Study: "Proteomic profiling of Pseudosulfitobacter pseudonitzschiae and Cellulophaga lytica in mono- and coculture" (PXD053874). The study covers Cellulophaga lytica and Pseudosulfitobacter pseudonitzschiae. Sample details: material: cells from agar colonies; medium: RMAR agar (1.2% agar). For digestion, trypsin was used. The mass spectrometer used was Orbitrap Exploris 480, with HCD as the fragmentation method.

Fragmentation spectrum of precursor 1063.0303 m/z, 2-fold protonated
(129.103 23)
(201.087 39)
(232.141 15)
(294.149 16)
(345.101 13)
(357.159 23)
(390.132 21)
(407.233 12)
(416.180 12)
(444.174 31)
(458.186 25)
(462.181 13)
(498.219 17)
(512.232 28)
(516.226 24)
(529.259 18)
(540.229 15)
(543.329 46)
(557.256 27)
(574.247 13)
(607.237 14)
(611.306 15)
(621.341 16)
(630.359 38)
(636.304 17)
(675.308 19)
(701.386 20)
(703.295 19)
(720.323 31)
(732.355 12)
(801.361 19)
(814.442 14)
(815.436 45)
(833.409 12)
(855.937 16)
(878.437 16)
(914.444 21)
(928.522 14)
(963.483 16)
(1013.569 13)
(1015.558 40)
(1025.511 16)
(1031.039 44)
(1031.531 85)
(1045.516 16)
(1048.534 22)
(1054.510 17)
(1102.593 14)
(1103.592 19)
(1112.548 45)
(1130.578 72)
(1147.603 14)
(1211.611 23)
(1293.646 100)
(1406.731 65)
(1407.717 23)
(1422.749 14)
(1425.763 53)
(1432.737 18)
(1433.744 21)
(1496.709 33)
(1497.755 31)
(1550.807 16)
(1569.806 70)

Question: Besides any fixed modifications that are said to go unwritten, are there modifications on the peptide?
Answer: Yes, namely oxidation on M18.

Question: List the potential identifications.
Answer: AEVDTLGDLVSFNKNDLM[Oxidation]K
Est. probability: 99%

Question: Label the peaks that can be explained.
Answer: [(1112.548, "y9"), (201.087, "b2"), (516.226, "b5"), (1211.611, "y10"), (129.103, "y1-H2O"), (914.444, "b9"), (1433.744, "y13-CH4SO isotope"), (801.361, "b8"), (1432.737, "y13-CH4SO"), (1054.510, "precursor-NH3^2+"), (636.304, "y5"), (498.219, "b5-H2O"), (1025.511, "y8"), (878.437, "y7"), (855.937, "y15^2+"), (294.149, "y2"), (611.306, "b6-H2O"), (814.442, "y7-CH4SO"), (407.233, "y3")]